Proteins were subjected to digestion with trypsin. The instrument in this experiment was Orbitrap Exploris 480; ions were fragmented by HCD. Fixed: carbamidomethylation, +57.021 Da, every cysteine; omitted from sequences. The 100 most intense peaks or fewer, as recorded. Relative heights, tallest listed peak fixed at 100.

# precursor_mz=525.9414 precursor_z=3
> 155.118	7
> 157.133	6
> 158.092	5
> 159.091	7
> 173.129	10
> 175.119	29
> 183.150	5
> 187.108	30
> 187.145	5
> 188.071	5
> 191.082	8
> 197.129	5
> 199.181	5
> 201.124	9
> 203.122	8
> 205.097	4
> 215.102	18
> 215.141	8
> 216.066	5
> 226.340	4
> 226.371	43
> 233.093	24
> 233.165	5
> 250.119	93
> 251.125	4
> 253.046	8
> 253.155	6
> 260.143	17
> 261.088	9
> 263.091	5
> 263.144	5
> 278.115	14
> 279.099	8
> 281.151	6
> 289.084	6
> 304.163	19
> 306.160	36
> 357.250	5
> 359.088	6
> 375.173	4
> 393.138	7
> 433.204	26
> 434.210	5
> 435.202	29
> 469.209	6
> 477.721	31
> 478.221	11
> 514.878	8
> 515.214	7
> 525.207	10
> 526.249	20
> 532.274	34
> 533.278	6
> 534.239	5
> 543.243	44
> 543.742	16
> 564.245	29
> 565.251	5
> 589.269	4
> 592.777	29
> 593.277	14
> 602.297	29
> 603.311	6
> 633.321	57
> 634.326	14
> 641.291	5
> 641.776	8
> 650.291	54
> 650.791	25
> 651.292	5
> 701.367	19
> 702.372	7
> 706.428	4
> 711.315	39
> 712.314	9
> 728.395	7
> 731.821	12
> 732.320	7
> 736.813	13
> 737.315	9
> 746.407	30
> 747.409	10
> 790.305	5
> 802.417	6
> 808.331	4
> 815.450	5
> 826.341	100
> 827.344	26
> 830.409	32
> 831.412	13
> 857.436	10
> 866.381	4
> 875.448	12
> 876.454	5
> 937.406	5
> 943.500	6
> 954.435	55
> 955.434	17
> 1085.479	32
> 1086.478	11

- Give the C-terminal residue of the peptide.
  R = arginine.

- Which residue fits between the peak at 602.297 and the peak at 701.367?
  The separation is 99.070, consistent with valine (V) at residue mass 99.068.

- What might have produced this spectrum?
  1) KVAGMDVELTVEER | 99%

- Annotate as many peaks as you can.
  175.119 → y1
304.163 → y2
433.204 → y3
532.274 → y4
633.321 → y5
746.407 → y6
875.448 → y7
602.297 → b6
701.367 → b7
830.409 → b8
943.500 → b9
158.092 → y1-NH3
728.395 → y6-H2O
857.436 → y7-H2O
802.417 → a8
434.210 → y3 M+1
533.278 → y4 M+1
634.326 → y5 M+1
702.372 → b7 M+1
747.409 → y6 M+1
831.412 → b8 M+1
876.454 → y7 M+1

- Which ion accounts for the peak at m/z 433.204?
  The peak at m/z 433.204 is assigned to y3, which represents the last 3 residues (EER), charge 1+.

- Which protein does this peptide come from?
  14-3-3 protein epsilon (YWHAE, P62258), residues 29 to 42.

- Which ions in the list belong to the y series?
  y1, y2, y3, y4, y5, y6 and y7.